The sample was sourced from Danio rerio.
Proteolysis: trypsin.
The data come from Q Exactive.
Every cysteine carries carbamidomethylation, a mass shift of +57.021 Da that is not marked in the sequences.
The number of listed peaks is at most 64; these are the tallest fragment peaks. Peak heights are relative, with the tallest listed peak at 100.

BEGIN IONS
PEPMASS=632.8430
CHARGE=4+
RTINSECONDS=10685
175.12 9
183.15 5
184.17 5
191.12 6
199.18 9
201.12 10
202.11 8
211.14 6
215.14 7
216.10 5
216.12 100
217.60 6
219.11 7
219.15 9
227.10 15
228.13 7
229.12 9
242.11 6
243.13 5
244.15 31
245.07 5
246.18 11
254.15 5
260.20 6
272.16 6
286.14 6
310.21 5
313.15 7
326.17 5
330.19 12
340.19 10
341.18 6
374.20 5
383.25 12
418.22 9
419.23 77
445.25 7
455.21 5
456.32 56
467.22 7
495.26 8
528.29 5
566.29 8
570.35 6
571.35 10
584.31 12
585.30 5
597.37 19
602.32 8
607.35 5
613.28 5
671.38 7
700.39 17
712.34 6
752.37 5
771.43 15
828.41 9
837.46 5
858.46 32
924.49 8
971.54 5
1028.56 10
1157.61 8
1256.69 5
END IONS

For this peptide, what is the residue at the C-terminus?
K = lysine.

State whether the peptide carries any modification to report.
No reportable modification.

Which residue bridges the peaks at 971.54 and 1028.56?
Gap: 57.02 | Match: glycine (G) | Residue mass: 57.02

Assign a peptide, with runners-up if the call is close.
TAVSATAPEIIAFVEGLSAEDPLVK (near certain, 99%)

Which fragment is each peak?
246.18 -> y2 | 456.32 -> y4 | 571.35 -> y5 | 700.39 -> y6 | 771.43 -> y7 | 858.46 -> y8 | 971.54 -> y9 | 1028.56 -> y10 | 1157.61 -> y11 | 272.16 -> b3 | 602.32 -> b7 | 828.41 -> b9 | 254.15 -> b3-H2O | 341.18 -> b4-H2O | 584.31 -> b7-H2O | 286.14 -> int(VEG) | 310.21 -> int(PLV) | 326.17 -> int(DPL) | 340.19 -> int(PEI) | 455.21 -> int(EDPL) | 671.38 -> int(PEIIAF)

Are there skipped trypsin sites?
Missed sites: 0.

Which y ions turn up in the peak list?
y2, y4, y5, y6, y7, y8, y9, y10 and y11.